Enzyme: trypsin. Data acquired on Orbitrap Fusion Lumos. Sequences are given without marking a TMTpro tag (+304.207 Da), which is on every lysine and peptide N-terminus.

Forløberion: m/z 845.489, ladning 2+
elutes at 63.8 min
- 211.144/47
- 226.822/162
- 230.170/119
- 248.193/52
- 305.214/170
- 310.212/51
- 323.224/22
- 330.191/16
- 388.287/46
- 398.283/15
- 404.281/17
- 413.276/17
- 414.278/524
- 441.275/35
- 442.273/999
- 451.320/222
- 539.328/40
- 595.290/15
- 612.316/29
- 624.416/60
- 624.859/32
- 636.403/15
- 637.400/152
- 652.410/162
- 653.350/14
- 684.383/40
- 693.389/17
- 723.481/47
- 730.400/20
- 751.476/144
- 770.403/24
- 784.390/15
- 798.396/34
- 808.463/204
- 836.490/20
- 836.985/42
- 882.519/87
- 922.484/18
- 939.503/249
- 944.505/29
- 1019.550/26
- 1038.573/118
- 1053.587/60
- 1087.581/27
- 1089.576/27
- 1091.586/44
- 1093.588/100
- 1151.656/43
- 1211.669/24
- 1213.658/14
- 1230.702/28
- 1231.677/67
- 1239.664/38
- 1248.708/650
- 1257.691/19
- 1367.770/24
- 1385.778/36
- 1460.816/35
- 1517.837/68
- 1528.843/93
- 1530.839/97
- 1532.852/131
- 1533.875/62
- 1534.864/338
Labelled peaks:
m/z 211.144: int. PL
m/z 305.214: whole tag
m/z 310.212: int. PLV
m/z 414.278: a1
m/z 442.273: b1
m/z 451.320: y1
m/z 539.328: b2
m/z 612.316: int. PLVMGN
m/z 624.416: a3
m/z 624.859: y8++
m/z 637.400: y2
m/z 652.410: b3
m/z 723.481: a4
m/z 751.476: b4
m/z 808.463: y4
m/z 836.490: parent-H2O++
m/z 836.985: parent-NH3++
m/z 882.519: b5
m/z 922.484: y5-NH3
m/z 939.503: y5
m/z 1038.573: y6
m/z 1053.587: b7
m/z 1151.656: y7
m/z 1211.669: a8
m/z 1231.677: y8-NH3
m/z 1239.664: b8
m/z 1248.708: y8
Putative IDs:
  HPLVMGNWK, probability 99%
PTMs: only the fixed ones
Calculated mass: 1688.9682 Da
Intensity explained: 69%
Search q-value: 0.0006
Residues whose order the peaks leave open: G6-N7